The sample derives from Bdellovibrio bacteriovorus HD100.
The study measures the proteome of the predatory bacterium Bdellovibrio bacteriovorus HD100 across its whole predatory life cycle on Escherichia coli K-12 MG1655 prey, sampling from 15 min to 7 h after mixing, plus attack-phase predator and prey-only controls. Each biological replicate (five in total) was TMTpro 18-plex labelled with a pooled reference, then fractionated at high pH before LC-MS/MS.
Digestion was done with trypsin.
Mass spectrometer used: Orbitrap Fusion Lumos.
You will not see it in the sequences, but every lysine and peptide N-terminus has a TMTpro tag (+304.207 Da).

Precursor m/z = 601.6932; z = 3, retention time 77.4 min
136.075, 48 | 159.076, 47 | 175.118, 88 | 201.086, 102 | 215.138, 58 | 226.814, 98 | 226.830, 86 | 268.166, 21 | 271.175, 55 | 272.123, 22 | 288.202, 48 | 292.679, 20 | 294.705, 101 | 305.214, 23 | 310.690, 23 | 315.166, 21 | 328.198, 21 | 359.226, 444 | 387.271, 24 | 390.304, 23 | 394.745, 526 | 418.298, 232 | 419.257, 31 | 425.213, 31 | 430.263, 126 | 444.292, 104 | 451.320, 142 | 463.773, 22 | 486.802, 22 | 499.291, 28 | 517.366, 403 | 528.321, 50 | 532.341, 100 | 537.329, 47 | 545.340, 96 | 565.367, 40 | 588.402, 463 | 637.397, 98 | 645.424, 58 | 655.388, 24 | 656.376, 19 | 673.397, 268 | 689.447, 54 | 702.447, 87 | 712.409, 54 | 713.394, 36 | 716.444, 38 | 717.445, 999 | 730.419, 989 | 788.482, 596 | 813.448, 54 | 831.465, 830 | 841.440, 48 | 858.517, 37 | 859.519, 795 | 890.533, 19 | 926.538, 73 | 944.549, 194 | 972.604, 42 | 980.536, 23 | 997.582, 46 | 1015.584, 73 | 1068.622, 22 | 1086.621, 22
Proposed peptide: LVAEAALTGAGTGVIR
Conf.: 99%
Calculated mass: 1802.0586 Da; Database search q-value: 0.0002; From protein: Putative K(+)-stimulated pyrophosphate-energized sodium pump (ppa, Q6MMC1); Protein positions: 358-373; Residues whose order the peaks leave open: A10-G11
Fragment annotation:
internal-TG	159.076
y1	175.118
internal-AE	201.086
internal-LT	215.138
y2-NH3	271.175
internal-AEA	272.123
y2	288.202
y6-H2O²⁺	292.679
cleaved tag	305.214
internal-GTGV	315.166
y7-H2O²⁺	328.198
y3	387.271
a1	390.304
b1	418.298
y4	444.292
y10-H2O²⁺	463.773
y11-H2O²⁺	499.291
b2	517.366
y5	545.340
b3	588.402
y7-H2O	655.388
y7-NH3	656.376
y7	673.397
a4	689.447
y8-H2O	712.409
y8-NH3	713.394
b4	717.445
y8	730.419
b5	788.482
y9-H2O	813.448
y9	831.465
b6	859.519
y10-H2O	926.538
y10	944.549
b7	972.604
y11-H2O	997.582
y11	1015.584
y12-H2O	1068.622
y12	1086.621